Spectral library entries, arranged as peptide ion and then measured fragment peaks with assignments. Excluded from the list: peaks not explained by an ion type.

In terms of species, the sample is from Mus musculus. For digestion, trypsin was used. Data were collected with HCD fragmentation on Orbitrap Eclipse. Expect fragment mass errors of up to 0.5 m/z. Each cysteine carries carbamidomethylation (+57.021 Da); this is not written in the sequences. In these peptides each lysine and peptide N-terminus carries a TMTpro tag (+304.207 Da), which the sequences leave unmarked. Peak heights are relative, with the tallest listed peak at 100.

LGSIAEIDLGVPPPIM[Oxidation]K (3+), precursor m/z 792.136
418.49|18.5 "b1"
438.53|16.8 "b6(2+)"
451.55|30.1 "y1"
453.45|31.2 "y5(2+)"
501.97|100.0 "y6(2+)"
551.74|15.2 "y7(2+)"
675.45|22.2 "b4"
746.49|15.5 "b5"
808.68|10.8 "y4"
841.87|10.4 "y13-18(2+)"
875.68|42.8 "b6"
905.78|15.8 "y5"
988.77|11.5 "b7"
1002.86|26.9 "y6"
1101.84|13.0 "y7"
1102.71|9.1 "y7 M+1"
1103.78|25.6 "b8"
1274.06|17.5 "b10"
1372.90|9.2 "b11"
Match probability: 99%

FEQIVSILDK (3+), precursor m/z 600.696
411.93|15.8 "b4(2+)"
451.40|42.0 "y1"
461.39|7.4 "b5(2+)"
496.02|8.1 "b6-18(2+)"
505.01|15.9 "b6(2+)"
566.43|62.5 "y2"
567.59|3.7 "y2 M+1"
581.45|14.3 "b2"
679.68|55.0 "y3"
680.81|5.8 "y3 M+1"
709.58|100.0 "b3"
792.78|6.9 "y4"
822.76|49.1 "b4"
879.66|12.5 "y5"
921.67|10.7 "b5"
922.54|5.2 "b5 M+1"
978.71|3.8 "y6"
1008.89|17.6 "b6"
Match probability: 99%

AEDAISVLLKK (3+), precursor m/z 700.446
437.39|55.3 "b6-18(2+)"
451.44|100.0 "y1"
505.45|27.4 "b2"
555.62|22.1 "y4(2+)"
620.36|74.4 "b3"
691.45|42.2 "b4"
740.70|28.0 "y8(2+)"
804.55|51.4 "b5"
825.33|62.1 "b10(2+)"
873.59|32.8 "b6-18"
883.71|51.9 "y2"
996.92|33.4 "y3"
997.88|24.2 "y3 M+1"
1110.05|28.6 "y4"
Match probability: 99%

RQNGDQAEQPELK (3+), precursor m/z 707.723
396.19|25.0 "y4(2+)"
438.43|69.1 "b5(2+)"
451.35|45.9 "y1"
502.35|20.2 "b6(2+)"
537.93|23.3 "b7(2+)"
564.46|39.9 "y2"
602.53|59.6 "b8(2+)"
666.52|64.3 "b9(2+)"
675.72|11.9 "a3 or y3-18"
693.67|20.6 "y3"
702.04|10.9 "precursor-18(3+)"
715.11|11.4 "b10(2+)"
790.85|100.0 "y4"
875.79|22.9 "b5"
1203.91|28.6 "b8"
1331.90|19.0 "b9"
1332.83|16.9 "b9 M+1"
Match probability: 99%

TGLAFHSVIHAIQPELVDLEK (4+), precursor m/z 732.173
451.40|85.3 "y1"
456.82|34.4 "b10(3+)"
466.36|16.3 "b6(2+)"
480.38|17.3 "b11(3+)"
559.37|16.0 "b8(2+) or b3-17"
560.89|42.8 "b13(3+)"
562.40|11.2 "y2-18"
580.42|76.2 "y2"
615.80|38.3 "b9(2+)"
636.15|41.0 "b15(3+)"
647.39|13.9 "b4"
684.46|22.3 "b10(2+)"
693.69|36.8 "y3"
719.95|32.1 "b11(2+)"
776.84|43.4 "b12(2+)"
808.55|40.0 "y4"
840.74|100.0 "b13(2+)"
907.60|17.7 "y5"
953.75|40.2 "b15(2+)"
1010.34|15.7 "b16(2+)"
1020.87|14.2 "y6"
1117.74|18.5 "b8"
Match probability: 99%